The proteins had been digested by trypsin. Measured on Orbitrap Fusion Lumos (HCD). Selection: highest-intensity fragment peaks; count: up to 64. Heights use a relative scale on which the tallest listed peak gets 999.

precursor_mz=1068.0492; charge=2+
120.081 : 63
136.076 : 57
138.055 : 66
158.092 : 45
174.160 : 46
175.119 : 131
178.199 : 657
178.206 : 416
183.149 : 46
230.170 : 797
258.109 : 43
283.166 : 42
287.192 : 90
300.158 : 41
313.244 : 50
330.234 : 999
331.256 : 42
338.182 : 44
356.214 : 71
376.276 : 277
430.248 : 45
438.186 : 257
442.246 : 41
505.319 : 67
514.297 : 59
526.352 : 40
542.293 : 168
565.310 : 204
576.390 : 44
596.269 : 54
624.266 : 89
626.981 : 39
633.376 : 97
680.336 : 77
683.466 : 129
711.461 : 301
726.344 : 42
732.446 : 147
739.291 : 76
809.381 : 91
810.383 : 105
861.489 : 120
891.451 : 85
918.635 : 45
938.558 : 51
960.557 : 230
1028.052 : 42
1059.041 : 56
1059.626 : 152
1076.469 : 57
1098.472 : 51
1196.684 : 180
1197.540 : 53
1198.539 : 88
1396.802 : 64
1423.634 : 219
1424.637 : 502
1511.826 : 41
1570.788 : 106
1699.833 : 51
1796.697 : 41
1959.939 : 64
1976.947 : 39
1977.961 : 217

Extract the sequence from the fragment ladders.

At charge 2+, a precursor m/z of 1068.0492 gives a neutral mass of 2134.084 Da.

y ladder as read from the C-terminus, with water plus a proton (19.018) as the base:
y1 376.276: +357.258 = K(+229.16)
y2 505.319: +129.043 = E
y3 633.376: +128.057 = Q
y4 732.446: +99.070 = V
y5 861.489: +129.043 = E
y6 960.557: +99.068 = V
y7 1059.626: +99.069 = V
y8 1196.684: +137.058 = H
y10 1396.802: +200.118 = a gap that may be L/I + S, or T + V (this step gives no order)
y11 1511.826: +115.024 = D
Subtract the last y ion from the whole peptide (MH+): 623.27 = an unread stretch

b ladder (N-terminus first), start = proton (1.007):
b1 287.192: +286.185 = G with the terminal +229.16
b2 438.186: +150.994 = C(+47.98)
b3 624.266: +186.080 = W
b4 739.291: +115.025 = D
b? 1076.469: +337.178 = an unread stretch

That gives [+229.1629]-GC[+47.9847]WD<gap 200.118>HVVEVQEK[+229.1629]; these steps do not settle the rest.

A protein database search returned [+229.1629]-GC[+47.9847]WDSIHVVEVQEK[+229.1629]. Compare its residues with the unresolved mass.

SI weighs 200.116, for the gap of 200.118.
The whole peptide comes to 2134.077 Da, against 2134.084 measured.

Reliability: very likely
Identified fragments: 230.17 intact tag | 287.19 b1 | 338.18 internal-SIH | 376.28 y1 | 438.19 b2 | 505.32 y2 | 596.27 a3 | 624.27 b3 | 633.38 y3 | 732.45 y4 | 739.29 b4 | 861.49 y5 | 960.56 y6 | 1059.04 p-H2O++ | 1059.63 y7 | 1076.47 b7 | 1196.68 y8 | 1396.80 y10 | 1511.83 y11